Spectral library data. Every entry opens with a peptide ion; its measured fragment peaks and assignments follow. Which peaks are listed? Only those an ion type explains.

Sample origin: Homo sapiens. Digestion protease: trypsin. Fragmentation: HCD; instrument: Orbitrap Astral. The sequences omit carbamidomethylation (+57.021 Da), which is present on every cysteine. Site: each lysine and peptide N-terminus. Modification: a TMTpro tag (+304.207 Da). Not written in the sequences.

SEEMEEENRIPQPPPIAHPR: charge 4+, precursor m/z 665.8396
```
110.071; 0.17 immonium H
175.119; 0.30 y1
226.121; 0.18 int. PQ
271.149; 0.11 int. NR
345.706; 0.23 y6++
394.232; 0.43 y7++
442.756; 0.26 y8++
650.333; 0.35 b3
690.404; 0.86 y6
719.824; 1.00 b9++
753.375; 0.20 a4
776.361; 0.28 b10++
781.370; 0.23 b4
787.457; 0.76 y7
797.060; 0.13 b18+++
884.510; 0.25 y8
888.919; 0.91 b12++
910.418; 0.18 b5
```
Confidence in the match: confident, 99%

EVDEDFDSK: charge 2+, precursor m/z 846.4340
```
305.216; 1.00 intact tag
434.258; 0.99 b1
451.316; 0.23 y1
533.326; 0.37 b2
538.354; 0.80 y2
648.351; 0.75 b3
653.382; 0.40 y3
892.428; 0.90 b5
915.465; 0.41 y5
1223.535; 0.27 b8-H2O
```
Confidence in the match: confident, 99%